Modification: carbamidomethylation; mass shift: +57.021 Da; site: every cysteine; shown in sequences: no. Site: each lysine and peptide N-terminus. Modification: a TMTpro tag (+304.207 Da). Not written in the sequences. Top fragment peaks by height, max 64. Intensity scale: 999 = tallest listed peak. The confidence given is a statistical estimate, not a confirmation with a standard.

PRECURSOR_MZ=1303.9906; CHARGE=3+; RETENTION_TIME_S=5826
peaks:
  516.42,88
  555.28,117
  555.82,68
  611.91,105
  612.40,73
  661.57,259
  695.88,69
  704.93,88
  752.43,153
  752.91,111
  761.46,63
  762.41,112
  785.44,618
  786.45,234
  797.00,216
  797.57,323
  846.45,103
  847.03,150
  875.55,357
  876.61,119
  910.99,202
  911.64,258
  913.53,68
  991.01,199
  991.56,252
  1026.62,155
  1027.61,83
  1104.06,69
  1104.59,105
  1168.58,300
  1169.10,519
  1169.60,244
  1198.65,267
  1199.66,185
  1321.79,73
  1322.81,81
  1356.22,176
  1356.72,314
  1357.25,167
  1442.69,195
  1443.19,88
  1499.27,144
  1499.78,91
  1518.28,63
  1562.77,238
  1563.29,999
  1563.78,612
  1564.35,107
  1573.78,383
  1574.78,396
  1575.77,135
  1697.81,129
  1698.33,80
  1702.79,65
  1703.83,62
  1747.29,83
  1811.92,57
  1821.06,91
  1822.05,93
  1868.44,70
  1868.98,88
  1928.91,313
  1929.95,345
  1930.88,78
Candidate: not identified
Neutral mass: 3908.950 Da

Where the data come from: Organism of origin: Streptomyces formicae. Recorded for this sample: material: whole-cell biomass; medium: SFM agar; time: 5 days growth. Digested with trypsin. Measured on Orbitrap Eclipse (CID). Fragments were measured at unit resolution, so match them within 0.5 m/z.